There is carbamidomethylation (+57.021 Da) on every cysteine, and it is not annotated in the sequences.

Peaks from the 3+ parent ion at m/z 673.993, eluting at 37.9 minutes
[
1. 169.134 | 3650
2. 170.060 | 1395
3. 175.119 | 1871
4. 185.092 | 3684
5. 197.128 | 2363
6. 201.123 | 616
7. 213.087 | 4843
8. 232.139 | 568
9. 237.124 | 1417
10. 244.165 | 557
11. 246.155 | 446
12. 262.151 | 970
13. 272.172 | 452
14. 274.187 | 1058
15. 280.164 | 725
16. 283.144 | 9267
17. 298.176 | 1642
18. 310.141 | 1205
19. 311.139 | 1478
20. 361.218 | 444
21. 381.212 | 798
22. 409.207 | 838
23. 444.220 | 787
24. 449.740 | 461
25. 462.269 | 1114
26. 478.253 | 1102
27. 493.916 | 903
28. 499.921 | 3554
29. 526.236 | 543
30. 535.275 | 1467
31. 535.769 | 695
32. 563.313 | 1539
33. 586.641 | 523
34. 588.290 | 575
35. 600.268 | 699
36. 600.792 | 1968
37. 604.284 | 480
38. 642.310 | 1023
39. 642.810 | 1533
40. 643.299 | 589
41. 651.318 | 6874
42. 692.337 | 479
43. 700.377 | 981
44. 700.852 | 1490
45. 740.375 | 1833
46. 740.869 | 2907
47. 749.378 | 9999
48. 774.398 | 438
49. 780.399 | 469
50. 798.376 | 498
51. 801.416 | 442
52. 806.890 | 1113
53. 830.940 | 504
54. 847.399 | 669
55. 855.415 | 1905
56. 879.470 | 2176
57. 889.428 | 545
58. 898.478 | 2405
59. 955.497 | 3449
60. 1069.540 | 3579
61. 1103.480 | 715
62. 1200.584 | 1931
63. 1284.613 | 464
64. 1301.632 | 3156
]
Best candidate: FYPDPVTMNGPTHTTVSR
How sure: 0.99
Explained intensity: 80%; Backbone bonds with an ion: 16 of 17; Species: Frankia alni
Peak identities: y1 +R 175.12, y2 +S 262.15, y3 +V 361.22, y4 +T 462.27, y5 +T 563.31, y6 +H 700.38, y7 +T 801.42, y8 +P 898.48, y8 2+ 449.74, y9 +G 955.50, y9 2+ 478.25, y10 +N 1069.54, y10 2+ 535.28, y11 +M 1200.58, y11 2+ 600.79, y12 +T 1301.63, y12 2+ 651.32, y13 2+ +V 700.85, y14 2+ +P 749.38, y15 2+ +D 806.89, y16 2+ +P 855.42, b2 +FY 311.14, y12-NH3 1284.61, y12-H2O 2+ 642.31, y12-NH3 2+ 642.81, y13-NH3 2+ 692.34, y14-H2O 2+ 740.38, y14-NH3 2+ 740.87, y15-NH3 2+ 798.38, a2 283.14, internal-PV-CO 169.13, internal-PD-CO 185.09, internal-PV 197.13, internal-VT 201.12, internal-PD 213.09, internal-PVT-H2O 280.16, internal-PVT 298.18, internal-PDP 310.14, internal-PDPV 409.21

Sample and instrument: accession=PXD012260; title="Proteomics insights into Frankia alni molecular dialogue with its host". Source species: Frankia alni ACN14a. The sample: strain: ACN14a. Cleaved with trypsin. Spectra were acquired on Q Exactive.